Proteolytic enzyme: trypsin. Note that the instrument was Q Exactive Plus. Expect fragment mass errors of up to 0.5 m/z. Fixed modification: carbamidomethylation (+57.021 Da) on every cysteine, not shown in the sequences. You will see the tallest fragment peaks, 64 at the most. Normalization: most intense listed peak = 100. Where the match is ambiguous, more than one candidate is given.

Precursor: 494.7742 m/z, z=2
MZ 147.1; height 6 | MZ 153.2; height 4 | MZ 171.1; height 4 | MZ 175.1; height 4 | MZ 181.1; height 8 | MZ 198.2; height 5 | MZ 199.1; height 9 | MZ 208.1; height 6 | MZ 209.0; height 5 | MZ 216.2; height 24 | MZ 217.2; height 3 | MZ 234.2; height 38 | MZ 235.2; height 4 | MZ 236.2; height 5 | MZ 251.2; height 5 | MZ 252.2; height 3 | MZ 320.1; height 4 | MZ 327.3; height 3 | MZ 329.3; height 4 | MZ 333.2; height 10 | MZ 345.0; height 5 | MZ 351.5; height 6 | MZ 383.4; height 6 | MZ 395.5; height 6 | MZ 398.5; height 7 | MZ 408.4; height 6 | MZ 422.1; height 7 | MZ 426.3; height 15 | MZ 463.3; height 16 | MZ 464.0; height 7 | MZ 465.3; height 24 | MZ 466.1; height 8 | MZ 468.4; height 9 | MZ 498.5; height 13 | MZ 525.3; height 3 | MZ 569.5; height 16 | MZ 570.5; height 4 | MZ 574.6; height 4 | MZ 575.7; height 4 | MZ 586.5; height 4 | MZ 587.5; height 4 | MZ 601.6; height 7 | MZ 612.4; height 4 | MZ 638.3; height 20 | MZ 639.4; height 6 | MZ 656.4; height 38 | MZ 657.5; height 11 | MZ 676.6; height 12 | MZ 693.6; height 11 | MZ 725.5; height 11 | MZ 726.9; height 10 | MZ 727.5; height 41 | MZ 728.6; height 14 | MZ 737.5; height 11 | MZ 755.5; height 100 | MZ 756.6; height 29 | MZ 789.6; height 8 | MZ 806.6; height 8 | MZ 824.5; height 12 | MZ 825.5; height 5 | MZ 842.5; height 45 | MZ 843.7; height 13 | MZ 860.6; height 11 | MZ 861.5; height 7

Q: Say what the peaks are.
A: 755.5 -> b7 | 842.5 -> b8 | 234.2 -> y2 | 656.4 -> b6 | 756.6 -> b7 13C | 216.2 -> y2-H2O | 638.3 -> b6-H2O | 569.5 -> b5 | 843.7 -> b8 13C | 498.5 -> b4 | 824.5 -> b8-H2O | 693.6 -> y7 | 737.5 -> b7-H2O | 657.5 -> b6 13C | 333.2 -> y3 | 806.6 -> y8 | 383.4 -> b3 | 147.1 -> y1 | 570.5 -> b5 13C

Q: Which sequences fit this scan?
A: [Delta:H(2)C(2)]-RLSDASVSK [fairly confident]

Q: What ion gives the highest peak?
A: m/z 755.5 is assigned as b7, that is, the first 7 residues (RLSDASV), charge 1+.

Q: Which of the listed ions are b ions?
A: b3, b4, b5, b6, b7 and b8.

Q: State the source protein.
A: Small ribosomal subunit protein uS3 (rpsC, P21465), residues 45 to 53.